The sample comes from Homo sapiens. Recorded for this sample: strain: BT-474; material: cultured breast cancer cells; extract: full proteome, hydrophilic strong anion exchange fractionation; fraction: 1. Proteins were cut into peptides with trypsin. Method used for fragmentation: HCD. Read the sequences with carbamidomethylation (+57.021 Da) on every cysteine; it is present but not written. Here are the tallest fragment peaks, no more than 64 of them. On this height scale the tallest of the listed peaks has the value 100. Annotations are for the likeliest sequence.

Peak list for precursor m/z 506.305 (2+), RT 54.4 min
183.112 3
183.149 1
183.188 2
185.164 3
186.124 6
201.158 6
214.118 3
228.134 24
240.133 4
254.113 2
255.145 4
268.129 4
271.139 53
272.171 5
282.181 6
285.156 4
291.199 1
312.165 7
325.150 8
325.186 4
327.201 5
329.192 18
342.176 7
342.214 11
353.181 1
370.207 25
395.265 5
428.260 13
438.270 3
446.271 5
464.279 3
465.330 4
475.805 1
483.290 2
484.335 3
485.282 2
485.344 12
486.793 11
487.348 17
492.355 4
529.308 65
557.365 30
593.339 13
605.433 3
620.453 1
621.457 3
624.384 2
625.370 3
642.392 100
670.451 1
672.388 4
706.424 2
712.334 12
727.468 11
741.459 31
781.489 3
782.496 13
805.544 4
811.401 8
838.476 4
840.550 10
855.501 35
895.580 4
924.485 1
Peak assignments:
- y2 +PR, 272.171
- y3 +G, 329.192
- y4 +V, 428.260
- y5 +T, 529.308
- y6 +I, 642.392
- y7 +V, 741.459
- y8 +N, 855.501
- b2 +[+43.0058]-LN, 271.139
- b3 +V, 370.207
- b4 +I, 483.290
- y2-NH3, 255.145
- y3-NH3, 312.165
- y6-H2O, 624.384
- y6-NH3, 625.370
- y8-NH3, 838.476
- b2-NH3, 254.113
- b3-NH3, 353.181
- a3, 342.214
- int(NV-CO), 186.124
- int(NV), 214.118
- int(NVI), 327.201
Best candidate: [+43.0058]-LNVITVGPR
Certainty: probable, 90%
Modified residues: carbamylation on the N-terminus
Monoisotopic mass: 1010.5873 Da
Intensity explained: 59%
Bonds covered: 7 of 8
Precursor neutral mass: 1010.595 Da
Residues the ladder does not order: P8-R9